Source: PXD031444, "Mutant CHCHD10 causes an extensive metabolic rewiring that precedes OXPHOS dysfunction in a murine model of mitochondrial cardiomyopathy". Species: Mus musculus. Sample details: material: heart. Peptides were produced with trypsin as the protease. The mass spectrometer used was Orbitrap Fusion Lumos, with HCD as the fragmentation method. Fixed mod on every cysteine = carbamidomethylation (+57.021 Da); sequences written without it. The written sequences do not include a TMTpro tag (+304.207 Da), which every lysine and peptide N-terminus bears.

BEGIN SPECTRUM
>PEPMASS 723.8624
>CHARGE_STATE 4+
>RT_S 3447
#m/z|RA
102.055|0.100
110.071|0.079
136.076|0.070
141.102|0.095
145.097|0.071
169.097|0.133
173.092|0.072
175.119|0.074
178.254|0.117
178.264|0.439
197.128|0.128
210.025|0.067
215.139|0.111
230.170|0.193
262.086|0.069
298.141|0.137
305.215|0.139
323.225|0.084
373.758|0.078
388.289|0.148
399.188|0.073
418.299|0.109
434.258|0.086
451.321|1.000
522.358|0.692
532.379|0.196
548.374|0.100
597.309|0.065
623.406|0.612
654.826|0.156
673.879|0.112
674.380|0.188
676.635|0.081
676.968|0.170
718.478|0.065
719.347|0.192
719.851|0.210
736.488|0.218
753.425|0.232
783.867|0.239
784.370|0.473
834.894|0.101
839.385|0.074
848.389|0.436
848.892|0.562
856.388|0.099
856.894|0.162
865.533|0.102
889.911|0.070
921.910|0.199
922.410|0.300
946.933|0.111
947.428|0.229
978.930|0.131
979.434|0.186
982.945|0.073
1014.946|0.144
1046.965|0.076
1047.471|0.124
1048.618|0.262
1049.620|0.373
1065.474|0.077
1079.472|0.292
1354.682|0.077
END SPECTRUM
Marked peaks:
451.321	y1
522.358	y2
623.406	y3
736.488	y4
865.533	y5
434.258	b1
597.309	b7++
654.826	b8++
719.347	b9++
783.867	b10++
848.389	b11++
921.910	b12++
978.930	b13++
718.478	y4-H2O
719.851	y10-NH3++
839.385	b11-H2O++
145.097	int. TA-CO
173.092	int. TA
197.128	int. LT-H2O
215.139	int. LT
262.086	int. M[Oxidation]N
102.055	immonium E
305.215	cleaved tag
848.892	b11++ isotope
922.410	b12++ isotope
979.434	b13++ isotope
ID: EMTERLEDEEEM[Oxidation]NAELTAK
Reliability: 0.99
PTMs: oxidation on M12
Molecular formula: C107[13C]14H200N26[15N]4O46S2
Monoisotopic mass: 2891.4026 Da
Error: +6.2 ppm
Matched intensity: 52%
Bond coverage: 13 of 18
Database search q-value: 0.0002
Residues whose order the peaks leave open: M2-E7